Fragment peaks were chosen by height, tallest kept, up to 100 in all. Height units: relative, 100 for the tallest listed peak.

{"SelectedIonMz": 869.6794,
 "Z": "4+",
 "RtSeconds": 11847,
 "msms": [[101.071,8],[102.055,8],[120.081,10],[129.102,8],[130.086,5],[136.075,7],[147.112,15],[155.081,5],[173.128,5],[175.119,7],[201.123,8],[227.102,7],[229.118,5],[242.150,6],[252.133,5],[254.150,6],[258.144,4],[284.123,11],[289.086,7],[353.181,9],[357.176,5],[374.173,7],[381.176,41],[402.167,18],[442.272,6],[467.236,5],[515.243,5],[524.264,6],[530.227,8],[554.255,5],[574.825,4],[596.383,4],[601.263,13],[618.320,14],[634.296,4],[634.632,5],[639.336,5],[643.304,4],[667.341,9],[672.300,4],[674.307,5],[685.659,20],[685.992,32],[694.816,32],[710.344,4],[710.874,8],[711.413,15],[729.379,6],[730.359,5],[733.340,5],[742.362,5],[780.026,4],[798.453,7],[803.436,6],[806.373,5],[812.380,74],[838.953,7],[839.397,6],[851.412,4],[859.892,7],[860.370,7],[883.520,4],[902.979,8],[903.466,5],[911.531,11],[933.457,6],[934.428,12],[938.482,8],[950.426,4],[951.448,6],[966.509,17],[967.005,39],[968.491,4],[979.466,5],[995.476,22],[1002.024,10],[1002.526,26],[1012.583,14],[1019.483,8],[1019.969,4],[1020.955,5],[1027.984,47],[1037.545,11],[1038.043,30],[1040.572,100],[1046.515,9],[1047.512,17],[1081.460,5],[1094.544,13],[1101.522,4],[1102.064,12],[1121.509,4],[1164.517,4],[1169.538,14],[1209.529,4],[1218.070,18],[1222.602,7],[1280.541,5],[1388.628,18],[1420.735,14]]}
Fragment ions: {"102.055": "Imm-E", "129.102": "y1-H2O", "130.086": "y1-NH3", "147.112": "y1", "155.081": "internal PG", "173.128": "internal SL-CO", "201.123": "internal SL", "227.102": "internal EP", "229.118": "internal LD", "252.133": "internal PPG", "258.144": "y2-H2O", "284.123": "internal PGE", "381.176": "internal EPPG", "467.236": "y8++", "554.255": "internal PGPSTN", "596.383": "b5", "618.320": "y5", "634.296": "y17+++", "634.632": "y17+++ isotope", "685.659": "y19+++", "685.992": "y19+++ isotope", "694.816": "y12++", "710.874": "b13++", "711.413": "b6", "733.340": "y6", "742.362": "y13-H2O++", "780.026": "y22+++", "798.453": "b7", "812.380": "y23+++", "911.531": "b8", "933.457": "y8", "979.466": "y18++", "1012.583": "a9", "1019.483": "y19-NH3++", "1027.984": "y19++", "1040.572": "b9", "1169.538": "y22++", "1218.070": "y23++", "1388.628": "y12", "1420.735": "b13"}
Potential peptides: {"VNRLLDSLEPPGEPGPSTNIPENDTVDGREEK with an M+1 precursor": 0.90}
Bond coverage: 14 of 31 | From protein: Protein TFG (TFG, Q92734) | Location: 116-147 | Organism: Homo sapiens | Residues whose order the peaks leave open: V1-L5, P11-E13, P16-I20, P21-D24, T25-V26, G28-E31

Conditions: Sample: Homo sapiens. Sample details: material: cell line; strain: TYKNUCP. Digestion protease: trypsin. Fragmentation: HCD.